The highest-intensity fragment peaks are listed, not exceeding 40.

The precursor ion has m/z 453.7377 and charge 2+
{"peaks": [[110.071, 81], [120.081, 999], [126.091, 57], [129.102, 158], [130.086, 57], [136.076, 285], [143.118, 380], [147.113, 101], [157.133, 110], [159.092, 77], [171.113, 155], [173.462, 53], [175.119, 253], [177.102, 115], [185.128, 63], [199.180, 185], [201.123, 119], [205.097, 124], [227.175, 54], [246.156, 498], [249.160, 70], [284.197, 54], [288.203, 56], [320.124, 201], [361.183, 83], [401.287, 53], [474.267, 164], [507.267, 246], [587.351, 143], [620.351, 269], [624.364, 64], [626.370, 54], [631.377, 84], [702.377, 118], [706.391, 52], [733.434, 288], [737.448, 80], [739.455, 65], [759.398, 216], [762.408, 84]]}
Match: FGDILDAR (99%)
Modifications: none; Theoretical neutral mass: 905.4607 Da; Cleavages seen: 7 of 7; Precursor neutral mass: 905.461 Da; Stretches of unproven order: none
Peak annotations:
  120.081 imm. F
  175.119 y1
  177.102 a2
  199.180 internal-IL-CO
  205.097 b2
  227.175 internal-IL
  246.156 y2
  320.124 b3
  361.183 y3
  474.267 y4
  587.351 y5
  702.377 y6
  759.398 y7

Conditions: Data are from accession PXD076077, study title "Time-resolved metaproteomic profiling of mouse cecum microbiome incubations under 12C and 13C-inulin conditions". Proteolysis: trypsin. Mass spectrometer: Orbitrap Fusion. Fragmentation method: HCD.